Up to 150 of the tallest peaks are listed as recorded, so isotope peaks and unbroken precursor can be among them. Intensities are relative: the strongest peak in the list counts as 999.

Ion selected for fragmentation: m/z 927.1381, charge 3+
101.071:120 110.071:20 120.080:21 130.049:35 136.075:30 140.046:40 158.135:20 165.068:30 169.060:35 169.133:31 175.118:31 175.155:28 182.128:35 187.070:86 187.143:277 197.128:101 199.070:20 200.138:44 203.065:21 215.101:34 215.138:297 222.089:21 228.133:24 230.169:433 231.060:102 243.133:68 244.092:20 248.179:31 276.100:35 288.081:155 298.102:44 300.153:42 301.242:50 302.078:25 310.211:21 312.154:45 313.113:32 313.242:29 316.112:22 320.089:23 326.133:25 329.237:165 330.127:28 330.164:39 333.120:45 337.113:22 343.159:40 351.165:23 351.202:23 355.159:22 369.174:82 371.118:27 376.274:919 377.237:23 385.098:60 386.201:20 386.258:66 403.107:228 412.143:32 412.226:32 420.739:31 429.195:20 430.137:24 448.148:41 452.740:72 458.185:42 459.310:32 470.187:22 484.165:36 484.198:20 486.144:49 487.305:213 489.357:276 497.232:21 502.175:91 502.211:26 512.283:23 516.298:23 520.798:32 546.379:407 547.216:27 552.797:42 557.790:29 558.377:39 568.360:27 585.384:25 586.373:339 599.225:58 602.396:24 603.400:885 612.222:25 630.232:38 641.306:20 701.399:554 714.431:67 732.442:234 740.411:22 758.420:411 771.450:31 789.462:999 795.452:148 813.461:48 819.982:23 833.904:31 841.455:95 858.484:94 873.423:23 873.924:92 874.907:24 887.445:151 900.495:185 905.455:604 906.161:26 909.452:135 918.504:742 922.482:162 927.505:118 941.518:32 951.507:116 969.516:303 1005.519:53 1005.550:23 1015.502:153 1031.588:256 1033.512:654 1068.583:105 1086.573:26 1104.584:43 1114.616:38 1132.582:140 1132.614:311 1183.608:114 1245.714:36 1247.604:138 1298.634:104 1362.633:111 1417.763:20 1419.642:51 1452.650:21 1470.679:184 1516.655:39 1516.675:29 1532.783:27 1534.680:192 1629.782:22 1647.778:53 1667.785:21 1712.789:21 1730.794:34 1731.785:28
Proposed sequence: [TMT6plex]-VGTVDGM[Oxidation]QVDN[Deamidated]GDITIEGEGGLK[TMT6plex] [99%]
Formula: C111[13C]8H197N27[15N]2O44S
Bond coverage: 22 of 22
Protein: Laminin subunit gamma-1 (NEMVEDRAFT_v1g119462, A7SIF3)
Species: Nematostella vectensis
Residues the ladder does not order: none
Fragment matches: 376.274 -> y1, 489.357 -> y2, 546.379 -> y3, 603.400 -> y4, 732.442 -> y5, 789.462 -> y6, 918.504 -> y7, 1031.588 -> y8, 516.298 -> y8^2+, 1245.714 -> y10, 1417.763 -> y12, 1532.783 -> y13, 329.237 -> b1, 386.258 -> b2, 487.305 -> b3, 586.373 -> b4, 701.399 -> b5, 758.420 -> b6, 905.455 -> b7, 1033.512 -> b8, 1132.582 -> b9, 1247.604 -> b10, 1362.633 -> b11, 1419.642 -> b12, 1534.680 -> b13, 1647.778 -> b14, 714.431 -> y5-H2O, 771.450 -> y6-H2O, 900.495 -> y7-H2O, 1114.616 -> y9-H2O, 568.360 -> b4-H2O, 740.411 -> b6-H2O, 841.455 -> b7-CH4SO, 887.445 -> b7-H2O, 969.516 -> b8-CH4SO, 1015.502 -> b8-H2O, 1068.583 -> b9-CH4SO, 1183.608 -> b10-CH4SO, 1298.634 -> b11-CH4SO, 1470.679 -> b13-CH4SO, 1516.675 -> b13-H2O, 1730.794 -> b15-H2O, 301.242 -> a1, 459.310 -> a3, 558.377 -> a4, 1005.519 -> a8, 1104.584 -> a9, 169.060 -> int(EG-H2O), 187.070 -> int(EG), 187.143 -> int(IT-CO), 197.128 -> int(IT-H2O), 200.138 -> int(QV-CO), 203.065 -> int(DN[Deamidated]-CO), 215.101 -> int(VD), 215.138 -> int(IT), 228.133 -> int(QV), 231.060 -> int(DN[Deamidated]), 243.133 -> int(IE), 244.092 -> int(GEG), 276.100 -> int(M[Oxidation]Q), 288.081 -> int(DN[Deamidated]G), 298.102 -> int(EGE-H2O), 300.153 -> int(IEG), 312.154 -> int(DIT-H2O), 316.112 -> int(EGE), 320.089 -> int(DGM[Oxidation]), 330.127 -> int(VDN[Deamidated]), 330.164 -> int(DIT), 333.120 -> int(GM[Oxidation]Q), 343.159 -> int(QVD), 403.107 -> int(DN[Deamidated]GD), 429.195 -> int(IEGE), 448.148 -> int(DGM[Oxidation]Q), 458.185 -> int(QVDN[Deamidated]), 101.071 -> Q immonium, 230.169 -> tag ion, 1731.785 -> b15-H2O isotope

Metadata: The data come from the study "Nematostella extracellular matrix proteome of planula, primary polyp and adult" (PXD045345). Species sampled: Nematostella vectensis. Sample details: material: decellularized mesoglea (extracellular matrix). Digest: trypsin. Measured on Q Exactive.